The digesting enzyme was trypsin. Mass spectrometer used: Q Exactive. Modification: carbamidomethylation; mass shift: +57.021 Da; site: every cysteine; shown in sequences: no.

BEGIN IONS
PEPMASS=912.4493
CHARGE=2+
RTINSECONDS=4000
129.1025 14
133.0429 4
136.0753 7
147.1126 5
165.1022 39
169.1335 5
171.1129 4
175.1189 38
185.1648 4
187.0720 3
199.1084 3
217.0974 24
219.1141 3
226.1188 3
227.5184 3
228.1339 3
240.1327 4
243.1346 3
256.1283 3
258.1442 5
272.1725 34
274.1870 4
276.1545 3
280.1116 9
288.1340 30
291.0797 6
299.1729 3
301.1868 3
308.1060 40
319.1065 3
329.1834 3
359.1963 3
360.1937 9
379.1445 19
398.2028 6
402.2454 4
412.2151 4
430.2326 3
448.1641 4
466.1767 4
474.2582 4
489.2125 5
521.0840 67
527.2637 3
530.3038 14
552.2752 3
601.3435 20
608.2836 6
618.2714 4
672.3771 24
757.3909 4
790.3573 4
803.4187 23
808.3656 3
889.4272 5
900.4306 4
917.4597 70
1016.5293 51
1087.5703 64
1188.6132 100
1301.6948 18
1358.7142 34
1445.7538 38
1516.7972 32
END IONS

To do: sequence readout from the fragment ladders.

The precursor, m/z 912.4493 with charge state 2+, has neutral mass 1822.884 Da.

Series: y; read from: C-terminus; start: water plus a proton (19.018):
y1 175.1189: +156.1011 = R
y2 274.1870: +99.0681 = V
y3 402.2454: +128.0584 = Q
y4 530.3038: +128.0584 = Q
y5 601.3435: +71.0397 = A
y6 672.3771: +71.0336 = A
y7 803.4187: +131.0416 = M
y8 917.4597: +114.0410 = N
y9 1016.5293: +99.0696 = V
y10 1087.5703: +71.0410 = A
y11 1188.6132: +101.0429 = T
y12 1301.6948: +113.0816 = L/I
y13 1358.7142: +57.0194 = G
y14 1445.7538: +87.0396 = S
y15 1516.7972: +71.0434 = A
From: last y ion; to: whole peptide (MH+); difference: 307.09 = a gap consistent with C(+57.02) + F

b series from the N-terminal end, starting value H+ (1.007):
b2 308.1060: +307.0987 = a gap consistent with C(+57.02) + F
b3 379.1445: +71.0385 = A
b4 466.1767: +87.0322 = S
b 808.3656: +342.1889 = a gap consistent with R + W

Result: <307.0987>ASGLTAVNMAAQQVR, incomplete where a mass is shown. L = Leu or Ile.

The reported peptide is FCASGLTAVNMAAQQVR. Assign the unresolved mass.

The gap of 307.0987 is FC[Carbamidomethyl], calculated 307.099.
Total: 1822.882 Da calculated, 1822.884 Da from the precursor.

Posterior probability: 0.99
Peaks accounted for:
  1188.6132 y11
  917.4597 y8
  1087.5703 y10
  1016.5293 y9
  308.1060 b2
  175.1189 y1
  1445.7538 y14
  1358.7142 y13
  1516.7972 y15
  672.3771 y6
  803.4187 y7
  601.3435 y5
  379.1445 b3
  1301.6948 y12
  530.3038 y4
  280.1116 a2
  258.1442 internal SGL
  889.4272 b9-H2O
  900.4306 y8-NH3
  274.1870 y2
  402.2454 y3
  171.1129 internal GL
  466.1767 b4
  448.1641 b4-H2O
  618.2714 b6-H2O
  790.3573 b8-H2O
  133.0429 Imm-C(cam)
  240.1327 internal SGL-H2O
  808.3656 b8
  329.1834 internal ASGL
  319.1065 internal CAS
  228.1339 internal QV